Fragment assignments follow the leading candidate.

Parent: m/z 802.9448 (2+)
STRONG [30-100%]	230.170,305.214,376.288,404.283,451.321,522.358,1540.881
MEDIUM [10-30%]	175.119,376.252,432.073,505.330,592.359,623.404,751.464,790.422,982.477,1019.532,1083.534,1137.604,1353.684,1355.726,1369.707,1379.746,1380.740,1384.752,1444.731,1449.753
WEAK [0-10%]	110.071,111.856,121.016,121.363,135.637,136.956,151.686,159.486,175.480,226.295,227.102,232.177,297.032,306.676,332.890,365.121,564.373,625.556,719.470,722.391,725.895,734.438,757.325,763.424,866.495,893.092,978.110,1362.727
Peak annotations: 451.32 y_1, 522.36 y_2, 623.40 y_3, 751.46 y_4, 866.50 y_5, 404.28 b_1, 505.33 b_2, 592.36 b_3, 982.48 b_6, 1083.53 b_7, 734.44 y_4-NH3, 1137.60 y_8-CH4SO, 790.42 b_5-CH4SO, 1019.53 b_7-CH4SO, 376.29 a_1, 564.37 a_3, 305.21 whole tag
Call: [TMTpro]-VTSM[Oxidation]DQTAK[TMTpro]
ID confidence: 99%
Competing matches: none
Modifications: a TMTpro tag on the N-terminus, oxidation on M4 and a TMTpro tag on K9
Chemical formula: C55[13C]14H119N13[15N]4O23S
Precursor error: +0.9 ppm
Matched intensity: 42%
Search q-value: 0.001
Protein: TEA domain family member 1 (Tead1, F6QIG2)
Organism: Mus musculus

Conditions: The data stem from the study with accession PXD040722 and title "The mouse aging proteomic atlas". Organism(s): Mus musculus. Peptides were produced with trypsin as the protease. The peptides were measured on Orbitrap Fusion Lumos.